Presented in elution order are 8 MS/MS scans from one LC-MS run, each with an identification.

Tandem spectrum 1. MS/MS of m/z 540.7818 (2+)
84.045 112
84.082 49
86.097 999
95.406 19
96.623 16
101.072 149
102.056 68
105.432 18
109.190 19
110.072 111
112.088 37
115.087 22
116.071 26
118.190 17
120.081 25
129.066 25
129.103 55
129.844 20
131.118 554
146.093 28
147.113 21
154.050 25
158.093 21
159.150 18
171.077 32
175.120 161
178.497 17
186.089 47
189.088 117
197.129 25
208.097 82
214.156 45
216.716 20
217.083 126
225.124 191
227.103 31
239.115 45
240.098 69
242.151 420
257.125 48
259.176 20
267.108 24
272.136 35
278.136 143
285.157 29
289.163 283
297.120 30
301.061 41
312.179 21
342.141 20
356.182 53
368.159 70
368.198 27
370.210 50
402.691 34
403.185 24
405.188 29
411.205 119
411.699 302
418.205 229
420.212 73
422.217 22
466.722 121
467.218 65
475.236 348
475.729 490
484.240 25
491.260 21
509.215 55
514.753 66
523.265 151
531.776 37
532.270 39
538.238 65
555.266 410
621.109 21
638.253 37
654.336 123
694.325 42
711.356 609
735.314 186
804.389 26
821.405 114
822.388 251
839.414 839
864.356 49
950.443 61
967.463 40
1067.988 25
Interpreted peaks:
175.12 y1 +R
289.16 y2 +N
418.21 y3 +E
555.27 y4 +H
278.14 y4++
654.34 y5 +V
711.36 y6 +G
356.18 y6++
839.41 y7 +Q
420.21 y7++
484.24 y8++ +Q
242.15 b2 +LQ
370.21 b3 +Q
158.09 y1-NH3
272.14 y2-NH3
538.24 y4-NH3
694.33 y6-NH3
821.41 y7-H2O
822.39 y7-NH3
411.21 y7-H2O++
411.70 y7-NH3++
950.44 y8-NH3
475.24 y8-H2O++
475.73 y8-NH3++
225.12 b2-NH3
214.16 a2
531.78 parent-H2O++
532.27 parent-NH3++
186.09 int QG
239.12 int HE-CO
257.13 int QQ
267.11 int HE
285.16 int QGV
422.22 int QGVH
84.05 E-H2O immonium
86.10 L/I immonium
101.07 Q immonium
102.06 E immonium
110.07 H immonium
112.09 R-NH3 immonium
Sequences that fit:
1. LQQGVHENR	99%
Monoisotopic mass: 1079.5472 Da; Backbone bonds with an ion: 8 of 8; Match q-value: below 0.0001; Source protein: Rho-GTPase-activating protein 8 (FUG_LOCUS343184, A0A2H3HU55); Residues whose order the peaks leave open: none

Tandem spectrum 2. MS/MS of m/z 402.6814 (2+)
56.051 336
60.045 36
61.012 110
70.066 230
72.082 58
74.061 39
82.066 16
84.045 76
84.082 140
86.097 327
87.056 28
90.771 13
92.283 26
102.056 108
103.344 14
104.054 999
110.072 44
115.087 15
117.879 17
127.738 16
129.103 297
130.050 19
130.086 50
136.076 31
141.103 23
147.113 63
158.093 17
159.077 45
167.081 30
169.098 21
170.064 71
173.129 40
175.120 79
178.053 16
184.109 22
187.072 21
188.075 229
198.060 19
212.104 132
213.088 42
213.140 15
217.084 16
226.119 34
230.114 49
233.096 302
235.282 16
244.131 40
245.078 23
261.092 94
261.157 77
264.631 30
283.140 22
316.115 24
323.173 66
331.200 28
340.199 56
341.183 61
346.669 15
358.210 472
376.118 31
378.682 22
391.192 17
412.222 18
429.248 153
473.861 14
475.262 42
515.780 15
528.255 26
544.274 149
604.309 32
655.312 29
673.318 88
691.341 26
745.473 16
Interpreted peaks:
147.11 y1 +K
261.16 y2 +N
358.21 y3 +P
429.25 y4 +A
544.27 y5 +D
673.32 y6 +E
261.09 b2 +ME
376.12 b3 +D
129.10 y1-H2O
130.09 y1-NH3
244.13 y2-NH3
340.20 y3-H2O
341.18 y3-NH3
412.22 y4-NH3
655.31 y6-H2O
233.10 a2
141.10 int AP-CO
159.08 int DA-CO
169.10 int AP
184.11 int PN-CO
187.07 int DA
212.10 int PN
217.08 int ED-CO
245.08 int ED
283.14 int APN
316.12 int EDA
70.07 P immonium
84.05 E-H2O immonium
84.08 K-NH3 immonium
87.06 N immonium
102.06 E immonium
104.05 M immonium
Sequences that fit:
1. MEDAPNK	99%
Monoisotopic mass: 803.3484 Da; Backbone bonds with an ion: 6 of 6; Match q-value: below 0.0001; Source protein: Inhibitor of calcineurin (FUG_LOCUS289680, A0A2H3G7A1); Residues whose order the peaks leave open: none

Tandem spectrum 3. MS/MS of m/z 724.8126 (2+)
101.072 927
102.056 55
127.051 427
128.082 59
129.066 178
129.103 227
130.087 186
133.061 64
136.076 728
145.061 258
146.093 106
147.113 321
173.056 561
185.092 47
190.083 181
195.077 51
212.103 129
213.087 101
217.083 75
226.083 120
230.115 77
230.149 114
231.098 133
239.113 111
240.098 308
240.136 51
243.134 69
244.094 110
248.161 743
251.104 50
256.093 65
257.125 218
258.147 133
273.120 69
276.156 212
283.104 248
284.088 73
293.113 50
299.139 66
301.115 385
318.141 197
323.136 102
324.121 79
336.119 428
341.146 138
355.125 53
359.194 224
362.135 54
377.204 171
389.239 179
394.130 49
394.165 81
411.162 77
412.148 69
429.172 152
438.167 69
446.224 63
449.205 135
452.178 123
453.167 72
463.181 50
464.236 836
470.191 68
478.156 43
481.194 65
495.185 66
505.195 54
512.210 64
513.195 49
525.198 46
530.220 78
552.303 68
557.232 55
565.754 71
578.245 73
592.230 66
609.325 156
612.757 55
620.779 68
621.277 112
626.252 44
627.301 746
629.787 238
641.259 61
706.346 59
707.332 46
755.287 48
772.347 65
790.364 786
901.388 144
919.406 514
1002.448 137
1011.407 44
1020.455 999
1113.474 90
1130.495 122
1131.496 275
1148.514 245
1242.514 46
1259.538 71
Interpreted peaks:
147.11 y1 +K
248.16 y2 +T
377.20 y3 +E
464.24 y4 +S
627.30 y5 +Y
790.36 y6 +Y
919.41 y7 +E
1020.46 y8 +T
1148.51 y9 +Q
173.06 b2 +GD
301.12 b3 +Q
429.17 b4 +Q
530.22 b5 +T
129.10 y1-H2O
130.09 y1-NH3
230.15 y2-H2O
359.19 y3-H2O
446.22 y4-H2O
772.35 y6-H2O
901.39 y7-H2O
1002.45 y8-H2O
1130.50 y9-H2O
1131.50 y9-NH3
565.75 y9-H2O++
1259.54 y10-NH3
629.79 y10-H2O++
283.10 b3-H2O
284.09 b3-NH3
411.16 b4-H2O
412.15 b4-NH3
512.21 b5-H2O
513.20 b5-NH3
641.26 b6-H2O
145.06 a2
273.12 a3
212.10 int QT-H2O
213.09 int TE-H2O
217.08 int SE
230.12 int QT
231.10 int TE
244.09 int DQ
251.10 int YS
257.13 int QQ
293.11 int EY
394.17 int TEY
481.19 int YSET
101.07 Q immonium
102.06 E immonium
136.08 Y immonium
Sequences that fit:
1. GDQQTEYYSETK	99%
Monoisotopic mass: 1447.6103 Da; Backbone bonds with an ion: 10 of 11; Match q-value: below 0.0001; Source protein: Sterol-4-alpha-carboxylate 3-dehydrogenase ERG26, decarboxylating (FUG_LOCUS257675, A0A4U9EP75); Residues whose order the peaks leave open: G1-D2

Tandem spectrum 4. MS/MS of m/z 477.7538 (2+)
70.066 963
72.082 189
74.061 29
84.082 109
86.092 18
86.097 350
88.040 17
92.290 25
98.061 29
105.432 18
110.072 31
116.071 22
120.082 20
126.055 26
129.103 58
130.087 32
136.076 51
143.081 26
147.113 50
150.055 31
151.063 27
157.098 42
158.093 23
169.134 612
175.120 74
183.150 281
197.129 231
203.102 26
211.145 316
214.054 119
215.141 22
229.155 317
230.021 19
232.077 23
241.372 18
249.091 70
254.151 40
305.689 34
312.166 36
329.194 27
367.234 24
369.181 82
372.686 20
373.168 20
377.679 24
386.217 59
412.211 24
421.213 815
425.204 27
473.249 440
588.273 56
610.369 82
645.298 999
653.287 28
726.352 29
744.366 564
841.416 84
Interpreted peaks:
175.12 y1 +R
329.19 y3 +PG
386.22 y4 +G
473.25 y5 +S
588.27 y6 +D
645.30 y7 +G
744.37 y8 +V
372.69 y8++
841.42 y9 +P
421.21 y9++
211.15 b2 +LP
367.23 b4 +VG
158.09 y1-NH3
312.17 y3-NH3
726.35 y8-H2O
412.21 y9-H2O++
183.15 a2
129.10 int VG-CO
157.10 int VG
169.13 int PV-CO
197.13 int PV
254.15 int PVG
369.18 int PVGD
70.07 P immonium
72.08 V immonium
86.10 L/I immonium
88.04 D immonium
Sequences that fit:
1. LPVGDSGPGR	99%
Monoisotopic mass: 953.4930 Da; Backbone bonds with an ion: 8 of 9; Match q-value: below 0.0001; Source protein: Uncharacterized protein (FUG_LOCUS431633, A0A2H3FDT8); Residues whose order the peaks leave open: P8-G9

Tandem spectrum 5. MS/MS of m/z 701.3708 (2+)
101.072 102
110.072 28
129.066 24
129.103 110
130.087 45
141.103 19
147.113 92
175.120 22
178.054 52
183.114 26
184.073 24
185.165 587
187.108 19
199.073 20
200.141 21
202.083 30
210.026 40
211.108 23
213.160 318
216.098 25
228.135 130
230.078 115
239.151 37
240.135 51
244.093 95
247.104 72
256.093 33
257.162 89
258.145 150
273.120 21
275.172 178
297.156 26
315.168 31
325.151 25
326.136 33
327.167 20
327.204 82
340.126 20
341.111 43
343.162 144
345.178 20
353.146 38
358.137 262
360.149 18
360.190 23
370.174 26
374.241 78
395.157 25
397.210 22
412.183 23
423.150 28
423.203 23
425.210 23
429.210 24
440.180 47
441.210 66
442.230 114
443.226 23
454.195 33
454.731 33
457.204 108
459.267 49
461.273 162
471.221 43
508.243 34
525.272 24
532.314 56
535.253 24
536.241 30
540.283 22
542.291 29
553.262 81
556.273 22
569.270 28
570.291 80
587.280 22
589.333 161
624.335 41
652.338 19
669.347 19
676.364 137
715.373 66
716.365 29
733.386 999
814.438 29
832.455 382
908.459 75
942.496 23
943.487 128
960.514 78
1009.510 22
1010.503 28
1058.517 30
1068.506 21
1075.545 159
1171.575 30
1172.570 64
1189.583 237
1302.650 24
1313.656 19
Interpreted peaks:
147.11 y1 +K
275.17 y2 +Q
374.24 y3 +V
461.27 y4 +S
532.31 y5 +A
589.33 y6 +G
676.36 y7 +S
733.39 y8 +G
832.46 y9 +V
960.51 y10 +Q
1075.55 y11 +D
1189.58 y12 +N
213.16 b2 +VL
327.20 b3 +N
442.23 b4 +D
570.29 b5 +Q
129.10 y1-H2O
130.09 y1-NH3
257.16 y2-H2O
258.15 y2-NH3
715.37 y8-H2O
716.37 y8-NH3
814.44 y9-H2O
942.50 y10-H2O
943.49 y10-NH3
1058.52 y11-NH3
1171.58 y12-H2O
553.26 b5-NH3
652.34 b6-NH3
185.17 a2
129.07 int GA
184.07 int GSG-H2O
187.11 int SV
200.14 int LN-CO
202.08 int GSG
216.10 int SGA
228.14 int LN
230.08 int ND
244.09 int DQ
273.12 int GSGA
297.16 int SVQ-H2O
315.17 int SVQ
343.16 int LND
358.14 int NDQ
457.20 int NDQV
471.22 int LNDQ
101.07 Q immonium
Sequences that fit:
1. VLNDQVGSGASVQK	99%
Monoisotopic mass: 1400.7260 Da; Backbone bonds with an ion: 12 of 13; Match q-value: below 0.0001; Source protein: BPL/LPL catalytic domain-containing protein (FUG_LOCUS459923, A0A2H3HJ14); Residues whose order the peaks leave open: V1-L2

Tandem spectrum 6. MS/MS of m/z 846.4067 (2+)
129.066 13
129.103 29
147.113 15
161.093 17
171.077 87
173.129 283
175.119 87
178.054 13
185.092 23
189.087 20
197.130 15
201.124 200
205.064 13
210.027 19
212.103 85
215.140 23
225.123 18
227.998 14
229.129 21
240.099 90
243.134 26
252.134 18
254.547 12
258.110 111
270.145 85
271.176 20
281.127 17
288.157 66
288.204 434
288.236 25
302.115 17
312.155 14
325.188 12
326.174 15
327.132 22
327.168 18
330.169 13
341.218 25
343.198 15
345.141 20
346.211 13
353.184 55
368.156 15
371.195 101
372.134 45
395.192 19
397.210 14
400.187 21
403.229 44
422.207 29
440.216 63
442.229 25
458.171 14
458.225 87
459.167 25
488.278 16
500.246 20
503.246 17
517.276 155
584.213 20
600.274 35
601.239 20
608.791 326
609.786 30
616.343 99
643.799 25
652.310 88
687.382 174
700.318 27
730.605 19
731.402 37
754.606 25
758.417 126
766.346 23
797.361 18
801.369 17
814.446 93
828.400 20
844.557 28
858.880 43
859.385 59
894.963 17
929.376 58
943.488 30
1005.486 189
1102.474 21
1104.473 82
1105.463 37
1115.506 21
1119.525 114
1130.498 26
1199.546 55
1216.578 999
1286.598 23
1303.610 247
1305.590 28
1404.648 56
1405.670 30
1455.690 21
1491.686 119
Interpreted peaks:
175.12 y1 +R
288.20 y2 +I
403.23 y3 +D
517.28 y4 +N
616.34 y5 +V
687.38 y6 +A
758.42 y7 +A
1005.49 y9 +C(cam)S
503.25 y9++
1119.53 y10 +N
1216.58 y11 +P
608.79 y11++
1303.61 y12 +S
652.31 y12++
1404.65 y13 +T
1491.69 y14 +S
201.12 b2 +SI
288.16 b3 +S
271.18 y2-NH3
500.25 y4-NH3
1199.55 y11-NH3
600.27 y11-NH3++
643.80 y12-NH3++
270.15 b3-H2O
371.20 b4-H2O
458.23 b5-H2O
173.13 a2
161.09 int ST-CO
171.08 int ST-H2O
185.09 int SP
189.09 int ST
212.10 int PN
372.13 int PNC(cam)
400.19 int TSPN
442.23 int VNDI
459.17 int SPNC(cam)
601.24 int PNC(cam)SAA
Sequences that fit:
1. SISTSPNC(cam)SAAVNDIR	99%
Monoisotopic mass: 1690.7944 Da; Backbone bonds with an ion: 13 of 15; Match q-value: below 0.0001; Source protein: Ribosomal protein YmL11, mitochondrial (FUG_LOCUS55406, A0A2H3FNG9); Residues whose order the peaks leave open: S1-I2, C8-S9

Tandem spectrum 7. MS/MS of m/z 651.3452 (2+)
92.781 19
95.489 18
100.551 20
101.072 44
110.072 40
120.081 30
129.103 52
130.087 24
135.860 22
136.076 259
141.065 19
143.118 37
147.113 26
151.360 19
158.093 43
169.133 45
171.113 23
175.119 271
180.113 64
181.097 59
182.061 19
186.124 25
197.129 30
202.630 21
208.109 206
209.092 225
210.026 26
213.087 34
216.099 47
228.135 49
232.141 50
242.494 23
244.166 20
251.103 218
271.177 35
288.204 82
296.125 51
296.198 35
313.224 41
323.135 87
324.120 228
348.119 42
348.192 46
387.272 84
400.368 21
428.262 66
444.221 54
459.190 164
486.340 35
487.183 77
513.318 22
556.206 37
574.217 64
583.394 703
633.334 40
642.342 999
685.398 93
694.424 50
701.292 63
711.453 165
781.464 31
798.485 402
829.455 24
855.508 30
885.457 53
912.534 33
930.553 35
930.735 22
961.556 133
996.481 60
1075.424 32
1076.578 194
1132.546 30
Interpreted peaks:
175.12 y1 +R
288.20 y2 +L
387.27 y3 +V
486.34 y4 +V
583.39 y5 +P
711.45 y6 +Q
798.49 y7 +S
961.56 y8 +Y
1076.58 y9 +D
158.09 y1-NH3
271.18 y2-NH3
694.42 y6-NH3
781.46 y7-NH3
208.11 b2-H2O
209.09 b2-NH3
323.14 b3-H2O
324.12 b3-NH3
487.18 b4-NH3
574.22 b5-NH3
701.29 b6-H2O
996.48 b9-H2O
101.07 a1
642.34 parent-H2O++
169.13 int PV-CO
197.13 int PV
213.09 int PD
216.10 int SQ
251.10 int YS
296.20 int PVV
136.08 Y immonium
Sequences that fit:
1. QPDYSQPVVLR	99%
Monoisotopic mass: 1300.6776 Da; Backbone bonds with an ion: 9 of 10; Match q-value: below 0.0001; Source protein: Ribosome-interacting GTPase 1 (FUG_LOCUS122124, A0A4E9D638); Residues whose order the peaks leave open: Q1-P2

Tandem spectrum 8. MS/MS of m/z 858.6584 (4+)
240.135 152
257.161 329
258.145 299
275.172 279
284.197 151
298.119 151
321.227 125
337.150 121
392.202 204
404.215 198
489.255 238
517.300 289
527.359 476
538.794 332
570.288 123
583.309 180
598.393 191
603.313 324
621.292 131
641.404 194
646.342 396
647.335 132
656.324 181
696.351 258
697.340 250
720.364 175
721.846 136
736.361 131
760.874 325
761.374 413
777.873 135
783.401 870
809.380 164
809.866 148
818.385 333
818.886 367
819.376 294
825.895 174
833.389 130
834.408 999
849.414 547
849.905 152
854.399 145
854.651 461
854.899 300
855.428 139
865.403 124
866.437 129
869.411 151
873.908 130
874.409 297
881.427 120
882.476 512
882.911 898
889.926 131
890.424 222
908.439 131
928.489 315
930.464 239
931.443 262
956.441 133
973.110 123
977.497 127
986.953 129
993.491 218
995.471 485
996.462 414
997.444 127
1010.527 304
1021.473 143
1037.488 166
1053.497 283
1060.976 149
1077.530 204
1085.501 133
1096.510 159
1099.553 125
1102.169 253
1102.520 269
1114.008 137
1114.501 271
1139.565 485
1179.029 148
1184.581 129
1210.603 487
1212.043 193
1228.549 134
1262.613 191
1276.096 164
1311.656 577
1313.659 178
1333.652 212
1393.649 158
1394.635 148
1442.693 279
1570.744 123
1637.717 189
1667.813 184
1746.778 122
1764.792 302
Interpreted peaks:
275.17 y2 +QK
404.22 y3 +E
517.30 y4 +L
646.34 y5 +E
783.40 y6 +H
392.20 y6++
882.48 y7 +V
1010.53 y8 +Q
1139.57 y9 +E
570.29 y9++
1210.60 y10 +A
1311.66 y11 +T
656.32 y11++
1442.69 y12 +M
721.85 y12++
1570.74 y13 +Q
1667.81 y14 +P
834.41 y14++
956.44 y16++ +DE
1114.01 y18++ +WE
583.31 b5
720.36 b6 +H
849.41 b7 +E
977.50 b8 +K
489.26 b8++
538.79 b9++ +V
603.31 b10++ +E
696.35 b11++ +W
760.87 b12++ +E
818.39 b13++ +D
1764.79 b14 +E
882.91 b14++
931.44 b15++ +P
621.29 b15+++
995.47 b16++ +Q
1060.98 b17++ +M
1393.65 b23++
257.16 y2-H2O
258.15 y2-NH3
993.49 y8-NH3
647.34 y11-H2O++
825.90 y14-NH3++
889.93 y15-H2O++
890.42 y15-NH3++
321.23 b3-H2O
809.38 b13-H2O++
809.87 b13-NH3++
1746.78 b14-H2O
873.91 b14-H2O++
874.41 b14-NH3++
986.95 b16-NH3++
1102.52 b18-H2O++
854.40 parent-NH3++++
761.37 b12++ isotope
818.89 b13++ isotope
854.65 parent-NH3++++ isotope
854.90 parent-NH3++++ 2nd isotope
1114.50 y18++ isotope
Sequences that fit:
1. KPLEDHEKVEWEDEPQMTAEQVHELEQK	99%
Monoisotopic mass: 3430.5987 Da; Backbone bonds with an ion: 22 of 27; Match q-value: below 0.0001; Source protein: NADH-ubiquinone oxidoreductase 29.9 kDa subunit (FUG_LOCUS511940, A0A2H3H8F2); Residues whose order the peaks leave open: K1-D5, Q27-K28

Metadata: The sample originates from Fusarium graminearum. Sample details: extract: stress granule-enriched fraction. Proteins were cut into peptides with trypsin. Acquisition was done on Q Exactive.